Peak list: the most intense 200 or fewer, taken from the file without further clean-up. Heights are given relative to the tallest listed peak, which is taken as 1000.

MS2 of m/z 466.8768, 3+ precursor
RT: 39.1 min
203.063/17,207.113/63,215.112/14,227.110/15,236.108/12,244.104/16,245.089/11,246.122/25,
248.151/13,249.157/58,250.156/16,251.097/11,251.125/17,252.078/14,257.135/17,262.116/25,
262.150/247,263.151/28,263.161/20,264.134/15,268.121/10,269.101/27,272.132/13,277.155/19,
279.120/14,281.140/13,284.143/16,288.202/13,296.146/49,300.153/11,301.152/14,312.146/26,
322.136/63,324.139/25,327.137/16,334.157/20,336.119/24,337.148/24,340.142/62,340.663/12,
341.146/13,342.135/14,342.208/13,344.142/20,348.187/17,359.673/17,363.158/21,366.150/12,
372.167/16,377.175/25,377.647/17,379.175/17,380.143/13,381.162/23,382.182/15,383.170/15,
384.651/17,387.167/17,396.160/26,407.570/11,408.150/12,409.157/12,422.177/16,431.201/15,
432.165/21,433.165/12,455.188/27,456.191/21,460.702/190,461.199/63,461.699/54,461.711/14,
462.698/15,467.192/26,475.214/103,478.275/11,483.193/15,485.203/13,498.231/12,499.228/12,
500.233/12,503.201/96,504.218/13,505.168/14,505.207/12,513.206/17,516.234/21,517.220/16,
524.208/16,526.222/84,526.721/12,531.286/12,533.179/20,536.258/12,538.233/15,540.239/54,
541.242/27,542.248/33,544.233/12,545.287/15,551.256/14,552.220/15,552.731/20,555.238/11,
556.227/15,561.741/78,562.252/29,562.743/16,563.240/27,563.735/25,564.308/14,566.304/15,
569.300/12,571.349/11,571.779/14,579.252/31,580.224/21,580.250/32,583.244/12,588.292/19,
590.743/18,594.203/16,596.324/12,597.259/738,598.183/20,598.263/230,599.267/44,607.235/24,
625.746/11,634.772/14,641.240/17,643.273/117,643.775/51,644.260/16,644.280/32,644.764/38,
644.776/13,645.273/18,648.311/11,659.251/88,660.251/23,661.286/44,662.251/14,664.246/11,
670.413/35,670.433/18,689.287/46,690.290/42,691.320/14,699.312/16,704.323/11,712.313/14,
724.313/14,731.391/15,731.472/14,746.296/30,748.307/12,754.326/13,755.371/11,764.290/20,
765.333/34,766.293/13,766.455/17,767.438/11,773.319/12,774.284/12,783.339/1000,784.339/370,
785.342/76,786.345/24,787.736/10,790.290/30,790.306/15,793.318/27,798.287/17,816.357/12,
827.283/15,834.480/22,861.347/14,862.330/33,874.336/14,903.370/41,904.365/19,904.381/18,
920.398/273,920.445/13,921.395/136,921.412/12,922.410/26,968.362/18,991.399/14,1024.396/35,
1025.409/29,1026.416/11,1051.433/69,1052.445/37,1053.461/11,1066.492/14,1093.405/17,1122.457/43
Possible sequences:
  IYAMHWGYDSR (0.99)
Modifications: none
Calculated mass: 1397.6187 Da
Error: -7.2 ppm
Intensity explained: 58%
Bonds covered: 9 of 10
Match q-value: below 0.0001
Source protein: Guanine nucleotide-binding protein subunit beta-4 (GNB4, Q9HAV0)
Organism: Homo sapiens
Residues whose order the peaks leave open: S10-R11
Peak identities:
  203.063 internal DS
  249.157 a2
  262.150 y2
  263.151 y2 isotope
  277.155 b2
  336.119 internal GYD
  340.142 internal AMH
  341.146 internal AMH isotope
  348.187 b3
  377.175 y3
  381.162 internal HWG
  383.170 y6-H2O^2+
  460.702 y7^2+
  503.201 internal YAMH
  517.220 y8-H2O^2+
  526.222 y8^2+
  526.721 y8^2+ isotope
  540.239 y4
  541.242 y4 isotope
  552.731 y9-H2O^2+
  561.741 y9^2+
  579.252 y5-H2O
  597.259 y5
  598.263 y5 isotope
  599.267 y5 2nd isotope
  643.273 y10^2+
  643.775 y10^2+ isotope
  644.280 y10^2+ 2nd isotope
  644.776 y10^2+ 3rd isotope
  765.333 y6-H2O
  783.339 y6
  784.339 y6 isotope
  785.342 y6 2nd isotope
  786.345 y6 3rd isotope
  903.370 y7-NH3
  904.381 y7-NH3 isotope
  920.398 y7
  921.395 y7 isotope
  1051.433 y8
  1052.445 y8 isotope

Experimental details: The biological material was derived from Homo sapiens. Sample details: material: esophagogastric junction tissue. Protease: trypsin. Instrument used: autoflex.